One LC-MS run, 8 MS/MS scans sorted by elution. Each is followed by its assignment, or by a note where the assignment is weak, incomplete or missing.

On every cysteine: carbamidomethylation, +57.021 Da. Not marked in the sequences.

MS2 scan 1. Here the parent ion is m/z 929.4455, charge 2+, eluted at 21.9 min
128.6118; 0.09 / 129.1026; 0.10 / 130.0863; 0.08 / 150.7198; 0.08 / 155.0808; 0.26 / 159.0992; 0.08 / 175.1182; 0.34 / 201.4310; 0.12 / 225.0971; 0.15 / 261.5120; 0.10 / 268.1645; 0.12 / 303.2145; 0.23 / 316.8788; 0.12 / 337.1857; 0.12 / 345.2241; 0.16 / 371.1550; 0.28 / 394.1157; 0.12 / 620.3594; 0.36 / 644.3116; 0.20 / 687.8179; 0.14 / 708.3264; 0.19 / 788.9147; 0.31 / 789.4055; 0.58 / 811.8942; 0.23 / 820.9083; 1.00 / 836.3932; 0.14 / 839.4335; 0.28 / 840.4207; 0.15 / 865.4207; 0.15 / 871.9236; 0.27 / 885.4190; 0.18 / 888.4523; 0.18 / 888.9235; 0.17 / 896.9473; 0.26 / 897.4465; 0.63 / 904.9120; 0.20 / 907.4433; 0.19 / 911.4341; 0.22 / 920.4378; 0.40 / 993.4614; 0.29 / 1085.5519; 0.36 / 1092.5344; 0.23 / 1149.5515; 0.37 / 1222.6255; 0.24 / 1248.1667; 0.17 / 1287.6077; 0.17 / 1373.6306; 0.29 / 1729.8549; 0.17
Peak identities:
y1 +R	175.1182
y3 +GI	345.2241
y5 +KM[Oxidation]	620.3594
y9	1092.5344
y10 +G	1149.5515
y12 +SH	1373.6306
y15++ +PGL	820.9083
b4	371.1550
b7 +LSH	708.3264
b10 +GVE	993.4614
y10-CH4SO	1085.5519
y15-H2O++	811.8942
parent-CH4SO++	896.9473
parent-NH3++	920.4378
PGL internal	268.1645
parent-CH4SO++ isotope	897.4465
Matches: {"DTPGLSHGVEEDKM[Oxidation]GIR at M+1": "very high"}
Formula: C76H125N23O29S
From protein: Acyl-CoA dehydrogenase, C-terminal domain protein (HMP0721_1528, E6MHP3)
Precursor neutral mass: 1856.876 Da (M+1 peak)

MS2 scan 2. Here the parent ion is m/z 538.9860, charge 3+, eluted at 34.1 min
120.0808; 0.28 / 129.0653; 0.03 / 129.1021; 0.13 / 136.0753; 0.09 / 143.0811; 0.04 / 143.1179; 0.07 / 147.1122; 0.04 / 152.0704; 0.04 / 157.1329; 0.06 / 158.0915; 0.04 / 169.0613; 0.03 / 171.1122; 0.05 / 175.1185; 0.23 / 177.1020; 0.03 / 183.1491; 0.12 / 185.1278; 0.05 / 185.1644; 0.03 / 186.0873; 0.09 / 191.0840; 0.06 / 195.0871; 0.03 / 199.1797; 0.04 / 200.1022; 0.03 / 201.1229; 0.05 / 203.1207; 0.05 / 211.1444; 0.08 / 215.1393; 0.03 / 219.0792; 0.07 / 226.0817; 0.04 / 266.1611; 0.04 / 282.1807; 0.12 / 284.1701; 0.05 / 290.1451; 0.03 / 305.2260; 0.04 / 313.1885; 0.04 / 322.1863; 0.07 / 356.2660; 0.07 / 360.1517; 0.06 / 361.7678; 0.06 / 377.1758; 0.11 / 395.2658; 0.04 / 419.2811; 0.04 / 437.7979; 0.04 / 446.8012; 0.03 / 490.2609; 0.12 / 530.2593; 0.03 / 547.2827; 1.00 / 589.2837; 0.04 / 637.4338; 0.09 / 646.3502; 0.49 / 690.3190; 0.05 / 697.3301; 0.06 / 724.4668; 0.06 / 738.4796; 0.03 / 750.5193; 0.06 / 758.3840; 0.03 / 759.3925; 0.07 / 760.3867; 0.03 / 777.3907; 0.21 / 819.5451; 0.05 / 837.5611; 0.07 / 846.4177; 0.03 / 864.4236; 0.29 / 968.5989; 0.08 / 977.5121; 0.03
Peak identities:
y1 +R	175.1185
y2 +D	290.1451
y3 +S	377.1758
y4 +L	490.2609
y5 +G	547.2827
y6 +V	646.3502
y7 +M	777.3907
y8 +S	864.4236
y9 +L	977.5121
b2++ +KK	129.1021
b3 +V	356.2660
b6 +PLA	637.4338
b7 +L	750.5193
b8 +S	837.5611
b8++	419.2811
b9 +M	968.5989
y1-NH3	158.0915
y3-NH3	360.1517
y5-NH3	530.2593
y8-H2O	846.4177
b8-H2O	819.5451
GL-CO internal	143.1179
LA-CO internal	157.1329
GL internal	171.1122
PL-CO internal	183.1491
LA internal	185.1278
SM-CO internal	191.0840
LS internal	201.1229
PL internal	211.1444
SM internal	219.0792
PLA internal	282.1807
PLAL internal	395.2658
Matches: {"KKVPLALSMVGLSDR at M+1": "very high"}
Formula: C71H128N20O20S
From protein: Cell division ATP-binding protein FtsE (ftsE, E6MFN2)
Precursor neutral mass: 1613.936 Da (M+1 peak)

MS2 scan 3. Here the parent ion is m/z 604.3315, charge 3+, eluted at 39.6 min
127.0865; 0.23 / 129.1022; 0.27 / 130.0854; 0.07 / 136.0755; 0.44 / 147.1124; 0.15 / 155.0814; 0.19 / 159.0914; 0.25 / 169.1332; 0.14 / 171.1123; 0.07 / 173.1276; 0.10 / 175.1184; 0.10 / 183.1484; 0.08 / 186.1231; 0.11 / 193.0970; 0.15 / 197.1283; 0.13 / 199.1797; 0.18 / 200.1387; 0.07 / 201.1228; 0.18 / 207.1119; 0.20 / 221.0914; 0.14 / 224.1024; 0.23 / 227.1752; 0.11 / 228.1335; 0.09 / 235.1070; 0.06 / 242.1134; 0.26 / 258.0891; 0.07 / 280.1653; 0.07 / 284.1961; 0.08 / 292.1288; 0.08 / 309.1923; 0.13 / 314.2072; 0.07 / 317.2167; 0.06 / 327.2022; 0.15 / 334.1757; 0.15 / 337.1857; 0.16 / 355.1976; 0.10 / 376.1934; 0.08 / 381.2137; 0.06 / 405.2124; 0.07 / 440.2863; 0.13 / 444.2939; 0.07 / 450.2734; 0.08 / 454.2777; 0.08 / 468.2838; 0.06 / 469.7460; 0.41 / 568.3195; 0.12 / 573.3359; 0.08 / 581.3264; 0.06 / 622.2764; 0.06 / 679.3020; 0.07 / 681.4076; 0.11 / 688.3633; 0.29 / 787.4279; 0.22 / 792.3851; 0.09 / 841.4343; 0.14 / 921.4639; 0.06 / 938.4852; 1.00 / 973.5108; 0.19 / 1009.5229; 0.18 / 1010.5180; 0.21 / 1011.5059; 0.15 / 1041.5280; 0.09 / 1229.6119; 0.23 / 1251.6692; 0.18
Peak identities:
y1 +K	147.1124
y3 +GI	317.2167
y4 +H	454.2777
y5 +N	568.3195
y6 +I	681.4076
y7 +C	841.4343
y8 +P	938.4852
y8++	469.7460
y9 +A	1009.5229
y11 +GY	1229.6119
b2 +GP	155.0814
b3 +S	242.1134
b4 +L	355.1976
b5 +I	468.2838
y1-H2O	129.1022
y1-NH3	130.0854
y8-NH3	921.4639
b3-H2O	224.1024
b4-H2O	337.1857
b5-H2O	450.2734
a2	127.0865
a4	327.2022
a5	440.2863
IG internal	171.1123
SL-CO internal	173.1276
GY-CO internal	193.0970
LI-CO internal	199.1797
IN-CO internal	200.1387
SL internal	201.1228
YA-CO internal	207.1119
GY internal	221.0914
LI internal	227.1752
IN internal	228.1335
YA internal	235.1070
PC internal	258.0891
IIG internal	284.1961
GYA internal	292.1288
SLI internal	314.2072
IGY internal	334.1757
IGYA internal	405.2124
PCINH internal	622.2764
PCINHG internal	679.3020
immonium Y	136.0755
y9 isotope	1010.5180
Matches: {"GPSLIIGYAPCINHGIK at M+1": "very high"}
Formula: C82H132N22O22S
From protein: Pyruvate:ferredoxin oxidoreductase (nifJ, E6MEU9)
Precursor neutral mass: 1809.973 Da (M+1 peak)

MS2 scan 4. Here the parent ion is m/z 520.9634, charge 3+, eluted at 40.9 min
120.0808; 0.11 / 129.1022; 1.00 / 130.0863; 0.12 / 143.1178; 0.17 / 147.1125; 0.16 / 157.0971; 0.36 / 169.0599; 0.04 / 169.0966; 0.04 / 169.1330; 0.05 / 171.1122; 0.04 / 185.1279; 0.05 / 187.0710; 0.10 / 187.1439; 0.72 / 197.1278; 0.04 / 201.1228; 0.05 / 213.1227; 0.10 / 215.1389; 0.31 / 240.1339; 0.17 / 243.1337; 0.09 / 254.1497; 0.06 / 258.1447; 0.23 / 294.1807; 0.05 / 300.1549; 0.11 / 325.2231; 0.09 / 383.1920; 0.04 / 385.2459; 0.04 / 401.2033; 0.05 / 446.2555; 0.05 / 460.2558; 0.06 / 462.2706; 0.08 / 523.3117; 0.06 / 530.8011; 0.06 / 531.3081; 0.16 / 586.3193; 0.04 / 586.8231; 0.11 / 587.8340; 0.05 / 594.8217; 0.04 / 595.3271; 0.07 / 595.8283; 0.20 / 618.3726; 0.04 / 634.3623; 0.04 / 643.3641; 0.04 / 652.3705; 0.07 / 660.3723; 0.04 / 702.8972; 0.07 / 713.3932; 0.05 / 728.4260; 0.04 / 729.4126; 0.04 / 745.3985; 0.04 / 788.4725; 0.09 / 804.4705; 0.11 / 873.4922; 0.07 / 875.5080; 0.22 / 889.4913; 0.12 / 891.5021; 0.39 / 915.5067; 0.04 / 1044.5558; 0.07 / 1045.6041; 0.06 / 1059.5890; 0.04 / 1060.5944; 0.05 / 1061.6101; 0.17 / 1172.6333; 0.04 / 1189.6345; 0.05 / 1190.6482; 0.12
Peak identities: -
Matches: no peptide assigned
Precursor neutral mass: 1559.868 Da

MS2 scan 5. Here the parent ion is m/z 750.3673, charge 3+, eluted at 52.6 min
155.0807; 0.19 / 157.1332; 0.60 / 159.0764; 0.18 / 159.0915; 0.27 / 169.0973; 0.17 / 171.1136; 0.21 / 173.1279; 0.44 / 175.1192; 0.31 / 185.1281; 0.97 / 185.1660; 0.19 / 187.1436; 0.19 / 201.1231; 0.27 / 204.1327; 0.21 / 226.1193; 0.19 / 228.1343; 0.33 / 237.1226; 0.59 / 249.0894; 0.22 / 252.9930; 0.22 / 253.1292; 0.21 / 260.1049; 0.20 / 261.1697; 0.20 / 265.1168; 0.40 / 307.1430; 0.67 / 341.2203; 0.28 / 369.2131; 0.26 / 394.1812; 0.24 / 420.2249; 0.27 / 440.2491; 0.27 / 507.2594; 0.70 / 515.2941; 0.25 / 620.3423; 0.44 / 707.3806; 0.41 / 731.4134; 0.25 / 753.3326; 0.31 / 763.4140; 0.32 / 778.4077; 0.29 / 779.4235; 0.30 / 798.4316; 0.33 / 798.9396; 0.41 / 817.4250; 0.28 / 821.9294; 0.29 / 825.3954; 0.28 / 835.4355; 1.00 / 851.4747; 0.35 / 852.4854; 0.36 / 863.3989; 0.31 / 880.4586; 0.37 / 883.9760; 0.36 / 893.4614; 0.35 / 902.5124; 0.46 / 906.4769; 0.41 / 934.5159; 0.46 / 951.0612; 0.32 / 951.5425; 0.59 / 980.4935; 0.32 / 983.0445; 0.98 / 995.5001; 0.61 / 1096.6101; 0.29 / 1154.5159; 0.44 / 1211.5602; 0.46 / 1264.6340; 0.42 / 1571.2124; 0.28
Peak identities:
y2 +CK	307.1430
y3 +L	420.2249
y4 +S	507.2594
y5 +I	620.3423
y6 +S	707.3806
y7 +A	778.4077
y8 +G	835.4355
y9 +A	906.4769
b2 +TY	265.1168
b11	1211.5602
y8-H2O	817.4250
a2	237.1226
MAG internal	260.1049
Matches: {"TYVGNIM[Oxidation]TSLDMAGASISLCK at M+1": "low", "TYVGNIMTSLDM[Oxidation]AGASISLCK at M+1": "very low"}
The doubt is over which residue is modified.
From protein: phosphoenolpyruvate--glycerone phosphotransferase (dhaK, E6MJW8)
Precursor neutral mass: 2248.080 Da (M+1 peak)

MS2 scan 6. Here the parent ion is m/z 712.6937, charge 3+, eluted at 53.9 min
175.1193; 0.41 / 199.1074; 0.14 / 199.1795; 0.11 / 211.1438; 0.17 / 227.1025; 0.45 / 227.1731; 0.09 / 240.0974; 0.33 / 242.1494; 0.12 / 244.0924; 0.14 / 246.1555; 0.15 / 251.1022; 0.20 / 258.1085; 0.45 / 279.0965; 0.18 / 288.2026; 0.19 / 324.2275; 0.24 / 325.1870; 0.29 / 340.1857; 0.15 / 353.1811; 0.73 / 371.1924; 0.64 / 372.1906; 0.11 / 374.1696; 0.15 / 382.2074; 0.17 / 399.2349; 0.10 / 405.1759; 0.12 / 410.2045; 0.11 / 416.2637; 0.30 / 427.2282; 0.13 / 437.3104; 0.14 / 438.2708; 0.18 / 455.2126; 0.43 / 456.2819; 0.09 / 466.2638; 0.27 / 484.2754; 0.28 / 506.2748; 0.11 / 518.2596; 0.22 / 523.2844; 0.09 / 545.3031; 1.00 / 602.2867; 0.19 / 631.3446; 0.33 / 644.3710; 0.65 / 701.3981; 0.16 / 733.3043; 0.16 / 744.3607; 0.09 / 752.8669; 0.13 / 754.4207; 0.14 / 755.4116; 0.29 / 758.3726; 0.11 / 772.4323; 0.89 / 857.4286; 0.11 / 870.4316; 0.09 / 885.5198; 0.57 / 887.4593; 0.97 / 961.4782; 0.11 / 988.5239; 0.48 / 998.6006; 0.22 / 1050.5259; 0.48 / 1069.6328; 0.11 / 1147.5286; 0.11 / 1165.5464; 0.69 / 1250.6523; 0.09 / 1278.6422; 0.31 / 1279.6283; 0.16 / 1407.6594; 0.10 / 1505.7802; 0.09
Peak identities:
y1 +R	175.1193
y2 +I	288.2026
y3 +Q	416.2637
y4 +E	545.3031
y5 +V	644.3710
y6 +Q	772.4323
y7 +D	887.4593
y8 +Y	1050.5259
y9 +D	1165.5464
y10 +I	1278.6422
y11 +E	1407.6594
y12++ +P	752.8669
b2 +EQ	258.1085
b3 +L	371.1924
b4 +I	484.2754
b5 +F	631.3446
y3-NH3	399.2349
y6-H2O	754.4207
y6-NH3	755.4116
y7-NH3	870.4316
y9-H2O	1147.5286
y12-NH3++	744.3607
b2-H2O	240.0974
b3-H2O	353.1811
b4-H2O	466.2638
a4	456.2819
PE-CO internal	199.1074
LI-CO internal	199.1795
PE internal	227.1025
LI internal	227.1731
QL internal	242.1494
DQ internal	244.0924
DY-CO internal	251.1022
DY internal	279.0965
PEI internal	340.1857
FPE internal	374.1696
PEID internal	455.2126
PEIDYD internal	733.3043
Matches: {"EQLIFPEIDYDQVEQIR at M+1": "very high"}
Formula: C96H147N23O32
From protein: Large ribosomal subunit protein uL5 (rplE, E6MHL4)
Precursor neutral mass: 2135.059 Da (M+1 peak)

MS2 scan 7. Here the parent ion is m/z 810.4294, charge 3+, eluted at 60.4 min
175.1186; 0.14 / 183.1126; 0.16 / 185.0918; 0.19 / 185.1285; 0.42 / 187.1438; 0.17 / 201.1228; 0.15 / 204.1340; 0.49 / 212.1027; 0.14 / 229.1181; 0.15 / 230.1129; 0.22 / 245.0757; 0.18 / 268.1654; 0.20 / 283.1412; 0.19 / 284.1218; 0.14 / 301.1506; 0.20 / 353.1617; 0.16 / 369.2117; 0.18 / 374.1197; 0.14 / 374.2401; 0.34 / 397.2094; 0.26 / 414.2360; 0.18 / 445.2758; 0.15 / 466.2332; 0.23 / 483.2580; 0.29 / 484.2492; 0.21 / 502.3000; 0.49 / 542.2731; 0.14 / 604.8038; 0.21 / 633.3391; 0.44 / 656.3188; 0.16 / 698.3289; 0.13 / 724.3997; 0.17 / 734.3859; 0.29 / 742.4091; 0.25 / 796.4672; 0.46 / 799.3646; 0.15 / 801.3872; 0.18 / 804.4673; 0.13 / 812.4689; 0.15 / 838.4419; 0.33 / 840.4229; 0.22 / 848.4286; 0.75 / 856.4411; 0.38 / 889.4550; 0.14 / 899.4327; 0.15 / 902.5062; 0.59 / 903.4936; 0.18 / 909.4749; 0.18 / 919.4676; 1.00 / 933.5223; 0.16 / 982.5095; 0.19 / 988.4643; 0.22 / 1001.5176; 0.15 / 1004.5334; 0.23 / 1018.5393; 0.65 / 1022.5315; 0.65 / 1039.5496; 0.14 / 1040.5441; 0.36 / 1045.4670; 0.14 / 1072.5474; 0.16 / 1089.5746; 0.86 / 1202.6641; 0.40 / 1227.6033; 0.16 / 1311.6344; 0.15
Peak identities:
y2 +GK	204.1340
y4 +GI	374.2401
y5 +A	445.2758
y6 +G	502.3000
y7 +M	633.3391
y8 +T	734.3859
y9 +N	848.4286
y10 +A	919.4676
y11 +V	1018.5393
y12 +A	1089.5746
y13 +L	1202.6641
b2 +QT	230.1129
b3 +A	301.1506
b4 +I	414.2360
b8	742.4091
b11 +NPS	1040.5441
y11-NH3	1001.5176
y12-NH3	1072.5474
b2-H2O	212.1027
b3-H2O	283.1412
b3-NH3	284.1218
b4-NH3	397.2094
b5-H2O	483.2580
b8-H2O	724.3997
b9-H2O	838.4419
b11-H2O	1022.5315
IS-H2O internal	183.1126
PS internal	185.0918
AI internal	185.1285
IS internal	201.1228
Matches: {"QTAISIGANPSWLAVANTMGAGIGK at M+1": "very high"}
Formula: C106H174N30O33S
From protein: L-lactate permease (HMP0721_1532, E6MHP7)
Precursor neutral mass: 2428.266 Da (M+1 peak)

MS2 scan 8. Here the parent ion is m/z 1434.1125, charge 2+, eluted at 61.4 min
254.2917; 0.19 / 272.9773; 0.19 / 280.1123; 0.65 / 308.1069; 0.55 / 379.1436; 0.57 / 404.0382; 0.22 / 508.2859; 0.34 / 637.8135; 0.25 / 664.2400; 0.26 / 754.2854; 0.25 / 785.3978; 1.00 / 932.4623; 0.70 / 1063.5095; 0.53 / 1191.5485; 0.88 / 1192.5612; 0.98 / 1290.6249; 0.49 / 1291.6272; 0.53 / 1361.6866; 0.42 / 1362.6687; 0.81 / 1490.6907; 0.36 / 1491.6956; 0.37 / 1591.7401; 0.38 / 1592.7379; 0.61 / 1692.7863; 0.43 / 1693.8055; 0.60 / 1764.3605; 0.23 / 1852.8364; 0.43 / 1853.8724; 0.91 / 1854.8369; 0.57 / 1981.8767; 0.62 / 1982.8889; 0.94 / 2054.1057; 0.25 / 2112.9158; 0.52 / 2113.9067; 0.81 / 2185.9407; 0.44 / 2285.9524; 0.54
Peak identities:
y4	508.2859
y7 +GGY	785.3978
y8 +F	932.4623
y9 +M	1063.5095
y10 +Q	1191.5485
y11 +V	1290.6249
y12 +A	1361.6866
y13 +E	1490.6907
y14 +T	1591.7401
y15 +T	1692.7863
y16 +C	1852.8364
y17 +E	1981.8767
y18 +M	2112.9158
b2 +CF	308.1069
b3 +A	379.1436
b6-H2O	664.2400
a2	280.1123
y10 isotope	1192.5612
y11 isotope	1291.6272
y13 isotope	1491.6956
y14 isotope	1592.7379
y17 isotope	1982.8889
y18 isotope	2113.9067
Matches: {"CFASDTAMECTTEAVQMFGGYGYIR at M+2": "very high"}
Formula: C122H181N31O41S4
From protein: Acyl-CoA dehydrogenase, C-terminal domain protein (HMP0721_1528, E6MHP3)
Precursor neutral mass: 2866.210 Da (M+2 peak)

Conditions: The study covers Anaerostipes caccae and Pseudoramibacter alactolyticus. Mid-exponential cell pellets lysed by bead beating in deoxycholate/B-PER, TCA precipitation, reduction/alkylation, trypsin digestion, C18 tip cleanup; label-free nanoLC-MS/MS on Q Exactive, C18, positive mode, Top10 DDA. Sample details: material: cells; time: mid-exponential phase. Proteins were proteolysed with trypsin. The measurements used Q Exactive as the mass spectrometer and HCD for fragmentation.